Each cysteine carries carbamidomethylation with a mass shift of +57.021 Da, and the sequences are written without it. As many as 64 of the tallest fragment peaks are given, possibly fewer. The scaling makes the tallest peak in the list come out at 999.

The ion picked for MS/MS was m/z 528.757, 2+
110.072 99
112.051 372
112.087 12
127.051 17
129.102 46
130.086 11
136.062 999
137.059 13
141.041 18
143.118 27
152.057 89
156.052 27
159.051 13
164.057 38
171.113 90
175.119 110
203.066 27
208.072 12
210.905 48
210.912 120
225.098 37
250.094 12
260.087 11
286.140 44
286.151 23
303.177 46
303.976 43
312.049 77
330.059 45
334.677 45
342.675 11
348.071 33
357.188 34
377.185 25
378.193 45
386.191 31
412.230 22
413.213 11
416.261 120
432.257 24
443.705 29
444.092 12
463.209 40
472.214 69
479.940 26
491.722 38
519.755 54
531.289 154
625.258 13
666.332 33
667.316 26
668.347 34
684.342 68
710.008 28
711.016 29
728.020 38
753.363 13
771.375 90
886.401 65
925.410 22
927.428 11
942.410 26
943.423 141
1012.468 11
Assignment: LGDSH(ox)DLQR
Conf.: likely
Explained peaks: 175.12 y1, 303.18 y2, 416.26 y3, 531.29 y4, 684.34 y5, 342.68 y5(2+), 771.38 y6, 386.19 y6(2+), 886.40 y7, 443.71 y7(2+), 943.42 y8, 472.21 y8(2+), 171.11 b2, 286.14 b3, 286.15 y2-NH3, 666.33 y5-H2O, 667.32 y5-NH3, 753.36 y6-H2O, 377.19 y6-H2O(2+), 925.41 y8-H2O, 463.21 y8-H2O(2+), 143.12 a2, 519.76 prec-H2O(2+), 260.09 GDS internal, 110.07 immonium H, 112.09 immonium R-NH3

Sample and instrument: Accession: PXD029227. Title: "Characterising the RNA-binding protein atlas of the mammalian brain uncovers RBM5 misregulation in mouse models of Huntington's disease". Sample source (organism): Mus musculus. Experimental condition: material: brain hemisphere dissociated cells; genotype: wild type (R6/2 littermate); treatment: not cross-linked; extract: oligo(dT) pull-down of RNA-bound peptides; method: Q Exactive HF, C18 nanoLC, DDA. Protease used: trypsin. MS2 fragmentation method: HCD.